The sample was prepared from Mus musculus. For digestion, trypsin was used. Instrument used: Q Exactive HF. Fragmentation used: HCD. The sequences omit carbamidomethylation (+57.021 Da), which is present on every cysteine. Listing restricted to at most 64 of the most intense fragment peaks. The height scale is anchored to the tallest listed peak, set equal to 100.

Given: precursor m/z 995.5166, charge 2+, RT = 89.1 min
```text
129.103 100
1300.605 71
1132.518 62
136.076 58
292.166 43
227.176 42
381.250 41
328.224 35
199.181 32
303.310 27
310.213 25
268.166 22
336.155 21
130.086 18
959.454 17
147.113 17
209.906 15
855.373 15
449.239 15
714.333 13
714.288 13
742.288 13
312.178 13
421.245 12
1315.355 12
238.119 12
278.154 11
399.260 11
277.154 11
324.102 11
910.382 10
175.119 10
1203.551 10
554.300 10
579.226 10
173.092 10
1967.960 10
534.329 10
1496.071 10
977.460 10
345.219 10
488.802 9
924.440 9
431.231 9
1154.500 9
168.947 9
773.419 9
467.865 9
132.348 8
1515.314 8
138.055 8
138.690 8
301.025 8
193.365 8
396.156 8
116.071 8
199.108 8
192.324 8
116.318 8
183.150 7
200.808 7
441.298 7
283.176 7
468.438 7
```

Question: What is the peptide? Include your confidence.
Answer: {"LLTAYKPAPGTYCYIMK": "99%"}

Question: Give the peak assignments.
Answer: 129.103 (y1-H2O), 130.086 (y1-NH3), 136.076 (immonium Y), 147.113 (y1), 173.092 (TA internal), 199.181 (a2), 227.176 (b2), 277.154 (YI internal), 278.154 (y2), 292.166 (YK internal), 310.213 (b3-H2O), 324.102 (YC internal), 328.224 (b3), 336.155 (TAY internal), 381.250 (b4-H2O), 399.260 (b4), 421.245 (b8-NH3^2), 449.239 (LTAY internal), 554.300 (y4), 579.226 (PGTYC internal), 714.333 (y5), 742.288 (PGTYCY internal), 1132.518 (y9), 1203.551 (y10), 1300.605 (y11)

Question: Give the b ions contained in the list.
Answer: b2, b3 and b4.

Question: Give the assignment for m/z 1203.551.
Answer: Ion: y10. m/z: 1203.551. Corresponds to the last 10 residues (APGTYCYIMK), charge 1+.

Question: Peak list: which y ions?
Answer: y1, y2, y4, y5, y9, y10 and y11.

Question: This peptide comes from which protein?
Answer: Surfactant protein C (Sftpc, P21841), residues 109 to 125.